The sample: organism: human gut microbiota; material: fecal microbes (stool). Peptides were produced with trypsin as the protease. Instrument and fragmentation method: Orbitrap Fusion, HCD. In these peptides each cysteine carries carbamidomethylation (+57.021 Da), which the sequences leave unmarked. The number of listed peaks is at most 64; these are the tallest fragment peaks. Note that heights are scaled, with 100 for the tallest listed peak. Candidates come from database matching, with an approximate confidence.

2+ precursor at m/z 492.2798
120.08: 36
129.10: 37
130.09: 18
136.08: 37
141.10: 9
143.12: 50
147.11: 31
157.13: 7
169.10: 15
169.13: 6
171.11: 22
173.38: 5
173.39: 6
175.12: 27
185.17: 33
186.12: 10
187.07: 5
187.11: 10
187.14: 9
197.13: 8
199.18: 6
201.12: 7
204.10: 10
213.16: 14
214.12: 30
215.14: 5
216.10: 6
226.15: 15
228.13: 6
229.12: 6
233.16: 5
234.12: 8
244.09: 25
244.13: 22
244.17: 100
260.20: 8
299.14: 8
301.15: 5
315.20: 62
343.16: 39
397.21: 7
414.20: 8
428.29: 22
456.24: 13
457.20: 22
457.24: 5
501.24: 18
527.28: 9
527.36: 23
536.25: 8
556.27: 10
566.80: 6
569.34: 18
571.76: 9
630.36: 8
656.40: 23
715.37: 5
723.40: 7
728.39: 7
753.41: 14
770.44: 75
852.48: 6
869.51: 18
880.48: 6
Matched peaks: 147.11 -> y1, 244.17 -> y2, 315.20 -> y3, 428.29 -> y4, 527.36 -> y5, 656.40 -> y6, 770.44 -> y7, 869.51 -> y8, 214.12 -> b2, 457.20 -> b4, 556.27 -> b5, 129.10 -> y1-H2O, 130.09 -> y1-NH3, 226.15 -> y2-H2O, 753.41 -> y7-NH3, 852.48 -> y8-NH3, 186.12 -> a2, 141.10 -> internal AP-CO, 169.10 -> internal AP, 185.17 -> internal VI-CO, 201.12 -> internal EV-CO, 213.16 -> internal VI, 216.10 -> internal NE-CO, 229.12 -> internal EV, 244.09 -> internal NE, 343.16 -> internal VNE, 456.24 -> internal NEVI
Plausible peptides:
#1 (carb)-AVNEVIAPK	0.90
Mods: carbamylation on the N-terminus; Precursor error: +0.3 ppm; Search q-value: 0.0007; Order not fixed by the main ion series: none